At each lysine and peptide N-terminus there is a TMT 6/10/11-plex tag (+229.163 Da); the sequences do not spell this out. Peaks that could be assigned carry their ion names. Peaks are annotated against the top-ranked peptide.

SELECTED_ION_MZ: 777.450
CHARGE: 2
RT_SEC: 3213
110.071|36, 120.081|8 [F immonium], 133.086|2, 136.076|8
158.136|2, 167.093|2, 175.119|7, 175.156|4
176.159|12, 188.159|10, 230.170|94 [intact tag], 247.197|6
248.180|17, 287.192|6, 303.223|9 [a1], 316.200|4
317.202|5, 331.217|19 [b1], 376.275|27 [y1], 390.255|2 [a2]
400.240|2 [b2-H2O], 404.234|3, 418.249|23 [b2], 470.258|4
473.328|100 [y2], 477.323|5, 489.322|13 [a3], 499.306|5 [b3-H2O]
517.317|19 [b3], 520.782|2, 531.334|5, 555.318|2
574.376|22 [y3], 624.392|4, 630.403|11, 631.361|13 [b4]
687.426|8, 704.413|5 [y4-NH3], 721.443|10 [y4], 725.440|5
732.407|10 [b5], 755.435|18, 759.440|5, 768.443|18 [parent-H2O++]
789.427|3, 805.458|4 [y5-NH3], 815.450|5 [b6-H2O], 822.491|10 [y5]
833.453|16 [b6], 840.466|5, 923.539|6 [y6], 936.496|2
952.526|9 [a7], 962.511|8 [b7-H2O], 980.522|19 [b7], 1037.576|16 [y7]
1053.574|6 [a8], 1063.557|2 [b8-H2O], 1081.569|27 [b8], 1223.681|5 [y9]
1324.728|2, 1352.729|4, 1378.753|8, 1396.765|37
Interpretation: TSVNTTFTPK
ID confidence: very high, 99%
Modified residues: only the fixed ones | Chemical formula: C64[13C]8H118N14[15N]2O21 | Intensity explained: 67% | From protein: Rhoptry-associated leucine zipper-like protein 1 (ralp1, A0A193PDH1) | Residues: 550-559 | Neutral mass: 1552.885 Da | Termini: one end was not made by the enzyme | Order not shown by the fragments: none

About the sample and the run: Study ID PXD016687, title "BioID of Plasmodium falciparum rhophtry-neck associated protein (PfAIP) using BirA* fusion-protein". The sample originates from Plasmodium falciparum. Protein cleavage by trypsin.